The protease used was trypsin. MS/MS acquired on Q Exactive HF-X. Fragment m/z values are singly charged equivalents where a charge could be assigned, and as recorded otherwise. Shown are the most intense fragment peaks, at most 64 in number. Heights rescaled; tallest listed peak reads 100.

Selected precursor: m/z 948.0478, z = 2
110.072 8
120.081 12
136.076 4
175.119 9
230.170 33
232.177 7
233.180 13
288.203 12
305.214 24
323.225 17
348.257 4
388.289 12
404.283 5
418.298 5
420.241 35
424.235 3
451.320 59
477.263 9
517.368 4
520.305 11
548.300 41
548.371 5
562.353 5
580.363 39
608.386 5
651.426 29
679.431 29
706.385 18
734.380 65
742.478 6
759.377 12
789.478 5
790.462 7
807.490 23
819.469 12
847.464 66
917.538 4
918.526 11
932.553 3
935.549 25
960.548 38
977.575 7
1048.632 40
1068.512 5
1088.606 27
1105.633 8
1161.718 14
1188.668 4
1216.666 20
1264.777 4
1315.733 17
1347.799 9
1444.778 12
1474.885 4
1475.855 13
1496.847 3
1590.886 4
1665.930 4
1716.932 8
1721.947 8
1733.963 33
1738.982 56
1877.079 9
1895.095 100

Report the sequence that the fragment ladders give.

Precursor m/z 948.0478, charge 2+, neutral mass 1894.081 Da.

y ions read from the C-terminal end; the starting point is water plus a proton (19.018):
y1 451.320: +432.302 = K(+304.21)
y2 580.363: +129.043 = E
y3 679.431: +99.068 = V
y4 807.490: +128.059 = Q
y5 935.549: +128.059 = Q
y6 1048.632: +113.083 = L/I
y7 1161.718: +113.086 = L/I
y8 1347.799: +186.081 = W
y? 1475.855: +128.056 = possibly Q, or A + G
Step from the last y ion to MH+: 419.23 = D with the terminal +304.21

b ladder (N-terminus first), start = proton (1.007):
b1 420.241: +419.234 = D with the terminal +304.21
b2 477.263: +57.022 = G
b3 548.300: +71.037 = A
b4 734.380: +186.080 = W
b5 847.464: +113.084 = L/I
b6 960.548: +113.084 = L/I
b7 1088.606: +128.058 = Q
b8 1216.666: +128.060 = Q
b9 1315.733: +99.067 = V
b10 1444.778: +129.045 = E
Step from the final b ion to the whole peptide (MH+ - H2O): 432.30 = K(+304.21)

Match = [TMTpro]-DGAWILQQVEK[TMTpro], mass (calc.) = 1894.081 Da. The masses do not tell L from I, so that choice is not read from the ladders.

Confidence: secure
Identified fragments:
m/z 451.320: y1
m/z 580.363: y2
m/z 679.431: y3
m/z 807.490: y4
m/z 935.549: y5
m/z 1048.632: y6
m/z 1161.718: y7
m/z 1347.799: y8
m/z 1475.855: y10
m/z 420.241: b1
m/z 477.263: b2
m/z 548.300: b3
m/z 734.380: b4
m/z 847.464: b5
m/z 960.548: b6
m/z 1088.606: b7
m/z 1216.666: b8
m/z 1315.733: b9
m/z 1444.778: b10
m/z 562.353: y2-H2O
m/z 789.478: y4-H2O
m/z 790.462: y4-NH3
m/z 917.538: y5-H2O
m/z 918.526: y5-NH3
m/z 520.305: a3
m/z 706.385: a4
m/z 819.469: a5
m/z 932.553: a6
m/z 1188.668: a8
m/z 1895.095: p
m/z 305.214: cleaved tag